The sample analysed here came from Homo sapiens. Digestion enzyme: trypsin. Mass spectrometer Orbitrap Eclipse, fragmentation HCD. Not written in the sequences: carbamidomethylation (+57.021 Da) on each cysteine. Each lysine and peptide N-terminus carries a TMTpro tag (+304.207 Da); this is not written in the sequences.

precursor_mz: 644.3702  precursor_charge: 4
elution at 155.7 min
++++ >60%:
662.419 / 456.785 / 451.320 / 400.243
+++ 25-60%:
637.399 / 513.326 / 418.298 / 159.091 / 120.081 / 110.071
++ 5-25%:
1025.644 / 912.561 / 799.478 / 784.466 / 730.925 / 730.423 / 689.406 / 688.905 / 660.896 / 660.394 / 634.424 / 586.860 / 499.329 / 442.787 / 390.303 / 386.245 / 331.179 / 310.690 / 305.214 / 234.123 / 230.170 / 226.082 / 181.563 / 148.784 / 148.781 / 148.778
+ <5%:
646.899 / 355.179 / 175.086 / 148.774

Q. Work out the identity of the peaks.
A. 451.320 y1 +K | 637.399 y2 +W | 784.466 y3 +F | 418.298 b1 +L | 662.419 b3 +PF | 799.478 b4 +H | 400.243 b4++ | 912.561 b5 +L | 456.785 b5++ | 1025.644 b6 +I | 513.326 b6++ | 586.860 b7++ +F | 660.394 b8++ +F | 688.905 b9++ +G | 310.690 y2-NH3++ | 730.423 b10-H2O++ | 390.303 a1 | 634.424 a3 | 110.071 imm. H | 120.081 imm. F | 159.091 imm. W | 305.214 whole tag | 660.896 b8++ M+1 | 689.406 b9++ M+1 | 730.925 b10-H2O++ M+1

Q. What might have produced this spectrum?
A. LPFHLIFFGTAQNFWK (confidence 99%)

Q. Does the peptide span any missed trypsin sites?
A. The peptide contains none.